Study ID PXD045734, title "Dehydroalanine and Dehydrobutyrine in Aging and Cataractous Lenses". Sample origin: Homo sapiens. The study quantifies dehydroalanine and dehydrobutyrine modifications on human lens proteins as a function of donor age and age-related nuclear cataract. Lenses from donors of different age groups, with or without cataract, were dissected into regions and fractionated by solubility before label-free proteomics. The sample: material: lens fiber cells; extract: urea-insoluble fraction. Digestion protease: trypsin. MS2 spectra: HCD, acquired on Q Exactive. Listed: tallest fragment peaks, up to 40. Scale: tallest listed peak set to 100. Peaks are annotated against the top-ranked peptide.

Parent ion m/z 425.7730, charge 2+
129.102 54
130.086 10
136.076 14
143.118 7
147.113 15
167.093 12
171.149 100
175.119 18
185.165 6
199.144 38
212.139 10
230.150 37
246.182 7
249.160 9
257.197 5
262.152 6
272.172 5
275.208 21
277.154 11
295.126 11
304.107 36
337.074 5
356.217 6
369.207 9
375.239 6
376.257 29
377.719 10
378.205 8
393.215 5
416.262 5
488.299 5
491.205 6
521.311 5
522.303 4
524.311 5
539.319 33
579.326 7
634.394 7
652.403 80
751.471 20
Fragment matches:
ion	m/z
a2	171.149
y5	652.403
y1-H2O	129.102
b2	199.144
int. TK	230.150
y4	539.319
y3	376.257
y2	275.208
y6	751.471
y1	147.113
immonium Y	136.076
int. LY	277.154
int. TK-H2O	212.139
y1-NH3	130.086
int. LY-CO	249.160
int. LYT	378.205
y5-H2O	634.394
int. YTK	393.215
y4-H2O	521.311
y2-H2O	257.197
Call: VVLYTKK [near certain]
Modifications: none
Chemical formula: C41H71N9O10
Monoisotopic mass: 849.5324 Da
Matched intensity: 74%
Taxon: Homo sapiens
Residues the ladder does not order: none